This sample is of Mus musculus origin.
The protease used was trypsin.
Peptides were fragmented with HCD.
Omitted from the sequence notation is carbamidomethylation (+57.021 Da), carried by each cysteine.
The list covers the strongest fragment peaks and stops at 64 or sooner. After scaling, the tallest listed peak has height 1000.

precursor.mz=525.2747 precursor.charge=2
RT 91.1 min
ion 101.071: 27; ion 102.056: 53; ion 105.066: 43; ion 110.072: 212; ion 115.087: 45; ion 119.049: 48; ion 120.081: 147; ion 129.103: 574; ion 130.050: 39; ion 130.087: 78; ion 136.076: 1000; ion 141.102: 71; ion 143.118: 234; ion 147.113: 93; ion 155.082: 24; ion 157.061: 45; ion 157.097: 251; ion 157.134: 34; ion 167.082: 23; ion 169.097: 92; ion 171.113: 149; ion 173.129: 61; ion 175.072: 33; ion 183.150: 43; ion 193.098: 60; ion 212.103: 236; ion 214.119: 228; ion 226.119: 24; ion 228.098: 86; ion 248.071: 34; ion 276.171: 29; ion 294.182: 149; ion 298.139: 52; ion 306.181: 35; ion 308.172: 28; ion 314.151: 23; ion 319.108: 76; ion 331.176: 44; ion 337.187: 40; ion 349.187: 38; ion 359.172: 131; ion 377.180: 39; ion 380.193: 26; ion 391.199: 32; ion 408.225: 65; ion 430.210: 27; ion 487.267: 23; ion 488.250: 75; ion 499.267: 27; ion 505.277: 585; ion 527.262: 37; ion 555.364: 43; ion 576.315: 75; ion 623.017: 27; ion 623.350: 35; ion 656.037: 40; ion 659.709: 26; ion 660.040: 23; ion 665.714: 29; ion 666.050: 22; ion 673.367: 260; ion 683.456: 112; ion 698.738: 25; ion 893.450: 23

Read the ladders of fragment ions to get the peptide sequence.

The uncharged mass of the precursor at m/z 525.2747 (2+) is 1048.535 Da.

The y ladder begins at 19.018 (water plus a proton) and is read from the C-terminus:
y1 147.113: +128.095 = K
y2 294.182: +147.069 = F
y3 408.225: +114.043 = N
y4 505.277: +97.052 = P
y5 576.315: +71.038 = A
y6 673.367: +97.052 = P
y8 893.450: +220.083 = perhaps G + Y (order unknown)
Beyond the last y ion, up to the whole peptide (MH+): 156.09 = perhaps R, or G + V (order unknown)

b ladder from the N-terminus, baseline proton = 1.007:
b(n) 157.097: +156.090 = perhaps R, or G + V (order unknown)
b(n) 214.119: +57.022 = G
b(n) 377.180: +163.061 = Y

Reading, N- to C-terminus: [gap 156.090]GYPAPNFK (unresolved stretches are given as masses).

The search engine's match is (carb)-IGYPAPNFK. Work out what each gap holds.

156.090: (carb)-I, 156.090 by calculation
The peptide's calculated mass is 1048.534 Da.

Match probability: 0.90
Peak annotations: imm F at 120.081; a1 at 129.103; y1-NH3 at 130.087; imm Y at 136.076; internal PA-CO at 141.102; y1 at 147.113; b1 at 157.097; internal PA at 169.097; internal PN at 212.103; b2 at 214.119; y2-H2O at 276.171; y2 at 294.182; y6++ at 337.187; a3 at 349.187; b3-H2O at 359.172; b3 at 377.180; internal PAPN at 380.193; y3-NH3 at 391.199; y3 at 408.225; internal APNF at 430.210; y4-H2O at 487.267; y4-NH3 at 488.250; y4 at 505.277; b5-H2O at 527.262; y5 at 576.315; y6 at 673.367; y8 at 893.450